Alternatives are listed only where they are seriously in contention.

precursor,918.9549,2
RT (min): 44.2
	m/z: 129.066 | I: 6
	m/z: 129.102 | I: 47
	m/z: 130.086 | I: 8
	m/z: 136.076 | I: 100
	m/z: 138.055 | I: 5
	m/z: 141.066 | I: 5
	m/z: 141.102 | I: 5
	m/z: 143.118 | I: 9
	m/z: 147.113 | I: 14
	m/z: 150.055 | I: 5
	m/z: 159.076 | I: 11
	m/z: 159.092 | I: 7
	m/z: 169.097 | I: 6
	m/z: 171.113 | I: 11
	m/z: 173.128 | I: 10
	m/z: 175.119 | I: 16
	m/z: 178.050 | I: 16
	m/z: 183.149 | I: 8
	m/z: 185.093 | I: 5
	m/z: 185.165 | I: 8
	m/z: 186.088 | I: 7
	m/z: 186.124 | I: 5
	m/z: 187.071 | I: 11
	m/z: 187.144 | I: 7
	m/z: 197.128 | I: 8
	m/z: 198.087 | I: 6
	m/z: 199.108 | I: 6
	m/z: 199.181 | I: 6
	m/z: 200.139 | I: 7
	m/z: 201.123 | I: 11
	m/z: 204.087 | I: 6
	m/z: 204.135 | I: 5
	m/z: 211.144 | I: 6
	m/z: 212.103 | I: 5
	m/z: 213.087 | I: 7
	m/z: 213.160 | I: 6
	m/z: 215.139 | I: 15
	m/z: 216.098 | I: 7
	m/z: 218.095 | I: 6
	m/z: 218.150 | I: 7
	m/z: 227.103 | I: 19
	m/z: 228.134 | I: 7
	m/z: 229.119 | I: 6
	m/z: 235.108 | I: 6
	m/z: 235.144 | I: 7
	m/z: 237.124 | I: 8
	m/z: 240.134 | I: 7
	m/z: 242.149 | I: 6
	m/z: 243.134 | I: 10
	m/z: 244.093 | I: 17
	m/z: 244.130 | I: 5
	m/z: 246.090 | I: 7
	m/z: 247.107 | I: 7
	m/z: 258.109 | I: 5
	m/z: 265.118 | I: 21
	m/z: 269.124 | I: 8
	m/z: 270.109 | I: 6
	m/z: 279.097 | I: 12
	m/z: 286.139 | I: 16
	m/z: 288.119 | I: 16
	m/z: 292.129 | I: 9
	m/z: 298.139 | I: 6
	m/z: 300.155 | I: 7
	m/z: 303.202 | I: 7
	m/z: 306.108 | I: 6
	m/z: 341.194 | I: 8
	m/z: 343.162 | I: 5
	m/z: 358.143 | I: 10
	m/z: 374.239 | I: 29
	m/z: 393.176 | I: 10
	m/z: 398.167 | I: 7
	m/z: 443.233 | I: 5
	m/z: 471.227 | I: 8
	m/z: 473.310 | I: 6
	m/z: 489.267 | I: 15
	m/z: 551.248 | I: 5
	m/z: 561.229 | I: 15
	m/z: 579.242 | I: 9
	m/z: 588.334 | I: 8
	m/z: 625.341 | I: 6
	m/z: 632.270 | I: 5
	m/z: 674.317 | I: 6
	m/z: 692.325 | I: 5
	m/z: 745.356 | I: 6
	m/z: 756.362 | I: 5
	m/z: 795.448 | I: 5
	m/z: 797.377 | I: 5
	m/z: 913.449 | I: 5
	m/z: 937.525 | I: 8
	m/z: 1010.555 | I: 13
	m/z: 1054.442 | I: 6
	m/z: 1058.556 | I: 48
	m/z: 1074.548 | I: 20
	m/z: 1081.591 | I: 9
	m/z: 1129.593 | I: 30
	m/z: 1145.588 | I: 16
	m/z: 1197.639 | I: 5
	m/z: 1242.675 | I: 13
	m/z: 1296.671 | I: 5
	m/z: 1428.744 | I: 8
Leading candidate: GAYTGEIAPEM(ox)LVDAGVK (99%)
Modifications: oxidation on M11
Calculated monoisotopic mass: 1835.8975 Da
Precursor error: -1.2 ppm
Bonds covered: 11 of 17
Protein: Triosephosphate isomerase (tpiA, C7GDN1)
Residues: 72-89
Marked peaks: 136.08 [Y immonium] | 129.10 [y1-H2O] | 374.24 [y4] | 1074.55 [y10] | 244.09 [DAG internal] | 286.14 [VDA internal] | 1145.59 [y11] | 288.12 [TGE internal] | 489.27 [y5] | 561.23 [b6-H2O] | 147.11 [y1] | 1010.56 [y10-CH4SO] | 393.18 [b4] | 292.13 [b3] | 1081.59 [y11-CH4SO] | 579.24 [b6] | 588.33 [y6] | 130.09 [y1-NH3] | 303.20 [y3] | 300.16 [GEI internal] | 228.13 [AGV internal] | 270.11 [TGE-H2O internal] | 745.36 [b8-H2O] | 298.14 [APE internal] | 674.32 [b7-H2O] | 129.07 [b2] | 343.16 [VDAG internal] | 551.25 [a6] | 692.33 [b7]

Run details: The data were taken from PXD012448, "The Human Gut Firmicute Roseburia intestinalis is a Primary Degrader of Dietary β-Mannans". The biological source of the sample is Roseburia intestinalis L1-82. The study asks how the gut Firmicute Roseburia intestinalis degrades dietary β-mannans. Cultures grown on YCFA with glucose or acetylated galactoglucomannan (AcGGM) as sole carbon source were compared by label-free proteomics of gel-fractionated proteins. Sample conditions: strain: L1-82; genome: PRJNA30005; medium: YCFA with 0.5% glucose; time: mid-exponential phase. Proteolysis: trypsin. Data were collected with HCD fragmentation on Q Exactive.